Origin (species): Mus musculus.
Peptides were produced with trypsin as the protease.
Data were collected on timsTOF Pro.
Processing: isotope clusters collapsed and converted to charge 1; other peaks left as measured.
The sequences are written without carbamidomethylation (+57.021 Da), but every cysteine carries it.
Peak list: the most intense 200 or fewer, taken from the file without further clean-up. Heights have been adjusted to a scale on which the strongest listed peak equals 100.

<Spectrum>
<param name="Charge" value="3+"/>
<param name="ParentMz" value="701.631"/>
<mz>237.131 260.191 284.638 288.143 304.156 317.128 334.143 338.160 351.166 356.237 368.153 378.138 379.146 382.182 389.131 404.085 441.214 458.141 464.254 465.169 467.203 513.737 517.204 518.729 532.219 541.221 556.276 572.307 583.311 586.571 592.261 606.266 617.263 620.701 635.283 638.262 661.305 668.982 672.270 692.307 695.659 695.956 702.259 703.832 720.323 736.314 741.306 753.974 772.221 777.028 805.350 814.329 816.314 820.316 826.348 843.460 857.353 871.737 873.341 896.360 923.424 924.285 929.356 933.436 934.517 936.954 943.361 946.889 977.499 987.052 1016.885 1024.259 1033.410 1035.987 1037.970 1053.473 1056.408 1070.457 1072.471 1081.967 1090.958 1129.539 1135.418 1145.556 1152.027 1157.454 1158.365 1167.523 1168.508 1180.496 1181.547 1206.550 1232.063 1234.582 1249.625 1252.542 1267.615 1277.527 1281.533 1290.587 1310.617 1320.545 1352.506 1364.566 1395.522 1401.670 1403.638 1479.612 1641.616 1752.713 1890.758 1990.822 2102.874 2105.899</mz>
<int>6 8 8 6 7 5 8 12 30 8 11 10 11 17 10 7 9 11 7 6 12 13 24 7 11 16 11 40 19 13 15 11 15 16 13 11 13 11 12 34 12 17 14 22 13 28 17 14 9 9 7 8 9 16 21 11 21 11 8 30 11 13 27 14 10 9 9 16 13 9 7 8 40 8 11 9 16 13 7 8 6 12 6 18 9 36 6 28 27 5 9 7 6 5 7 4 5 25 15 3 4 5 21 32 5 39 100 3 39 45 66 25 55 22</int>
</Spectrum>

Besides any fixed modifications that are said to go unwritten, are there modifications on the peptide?
Negative.

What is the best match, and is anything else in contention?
{"NVHICDSPFHCTMEEAR": "99%"}

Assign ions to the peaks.
334.143 (b3-NH3), 464.254 (b4), 517.204 (y8^2), 606.266 (b5-H2O), 617.263 (y5-H2O), 635.283 (y5), 695.956 (p-NH3^3), 736.314 (y6), 820.316 (y13^2), 826.348 (b7), 896.360 (y7), 929.356 (b15^2), 1033.410 (y8), 1070.457 (b9), 1180.496 (y9), 1277.527 (y10), 1364.566 (y11), 1479.612 (y12), 1752.713 (y14), 2102.874 (p)

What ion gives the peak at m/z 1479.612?
m/z 1479.612: y12, the last 12 residues (DSPFHCTMEEAR), charge 1+.

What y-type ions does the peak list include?
y5, y6, y7, y8, y9, y10, y11, y12, y13 and y14.